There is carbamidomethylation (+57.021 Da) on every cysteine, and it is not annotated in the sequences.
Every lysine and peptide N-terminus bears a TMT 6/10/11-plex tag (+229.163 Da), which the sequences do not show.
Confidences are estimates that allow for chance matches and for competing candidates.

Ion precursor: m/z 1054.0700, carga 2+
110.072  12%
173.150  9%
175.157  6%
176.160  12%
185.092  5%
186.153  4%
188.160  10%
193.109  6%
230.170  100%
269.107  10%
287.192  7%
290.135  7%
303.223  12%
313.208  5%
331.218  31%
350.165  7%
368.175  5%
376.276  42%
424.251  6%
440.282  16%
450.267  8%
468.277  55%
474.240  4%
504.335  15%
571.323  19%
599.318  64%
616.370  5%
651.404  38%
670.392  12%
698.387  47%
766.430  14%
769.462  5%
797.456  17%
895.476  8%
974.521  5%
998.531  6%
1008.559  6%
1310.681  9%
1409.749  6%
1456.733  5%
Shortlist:
1. THMVVSNTLEDFQK, probability 99%
Modified residues: only the fixed ones
Chemical formula: C87[13C]8H153N21[15N]2O28S
Monoisotopic mass: 2106.1185 Da
Precursor error: +3.3 ppm
Bonds covered: 12 of 13
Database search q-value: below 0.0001
From protein: Bifunctional glutamate/proline--tRNA ligase (Eprs1, Q8CGC7)
Location: 1422-1435
Neutral mass: 2106.125 Da
Stretches of unproven order: S6-N7
Matched peaks: 110.072 = immonium H; 230.170 = intact tag; 269.107 = int. HM; 303.223 = a1; 331.218 = b1; 368.175 = int. HMV; 376.276 = y1; 440.282 = a2; 450.267 = b2-H2O; 468.277 = b2; 504.335 = y2; 571.323 = a3; 599.318 = b3; 651.404 = y3; 670.392 = a4; 698.387 = b4; 766.430 = y4; 769.462 = a5; 797.456 = b5; 895.476 = y5; 998.531 = b7; 1008.559 = y6; 1310.681 = y9; 1409.749 = y10; 1456.733 = b11

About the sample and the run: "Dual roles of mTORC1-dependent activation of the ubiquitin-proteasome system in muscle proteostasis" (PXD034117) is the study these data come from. This sample is of Mus musculus origin. The sample: material: skeletal muscle. Digestion of the proteins employed trypsin. The mass spectrometer was Q Exactive HF.